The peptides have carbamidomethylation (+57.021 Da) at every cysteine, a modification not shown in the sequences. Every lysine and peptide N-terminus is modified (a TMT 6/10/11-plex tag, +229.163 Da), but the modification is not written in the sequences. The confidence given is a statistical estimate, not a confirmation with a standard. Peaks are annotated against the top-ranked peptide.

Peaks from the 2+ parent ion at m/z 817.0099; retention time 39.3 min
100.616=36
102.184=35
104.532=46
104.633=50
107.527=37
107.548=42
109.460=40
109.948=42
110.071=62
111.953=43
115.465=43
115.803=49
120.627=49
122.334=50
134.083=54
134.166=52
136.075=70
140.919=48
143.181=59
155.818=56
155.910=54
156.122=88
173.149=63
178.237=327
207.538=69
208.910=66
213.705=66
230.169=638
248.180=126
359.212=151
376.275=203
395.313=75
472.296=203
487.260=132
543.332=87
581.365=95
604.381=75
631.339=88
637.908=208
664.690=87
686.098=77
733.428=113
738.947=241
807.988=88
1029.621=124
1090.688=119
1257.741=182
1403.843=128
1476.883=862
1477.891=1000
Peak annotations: 376.275 (y1+); 604.381 (y3+); 733.428 (y4+); 1090.688 (y5+); 581.365 (y6++); 637.908 (y7++); 359.212 (b1+); 472.296 (b2+); 543.332 (b3+); 1257.741 (b7+); 230.169 (whole tag)
Suggested sequence: ELAKEVEK (99%)
Molecular formula: C65[13C]12H132N13[15N]3O21 | Mass error: -0.9 ppm | Share of listed intensity explained: 31% | Order not fixed by the main ion series: V6-E7

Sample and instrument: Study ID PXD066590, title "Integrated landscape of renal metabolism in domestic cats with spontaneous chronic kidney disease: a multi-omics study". The sample derives from Felis catus. Recorded for this sample: material: kidney cortex. Digestion was done with trypsin. Run on Orbitrap Fusion Lumos.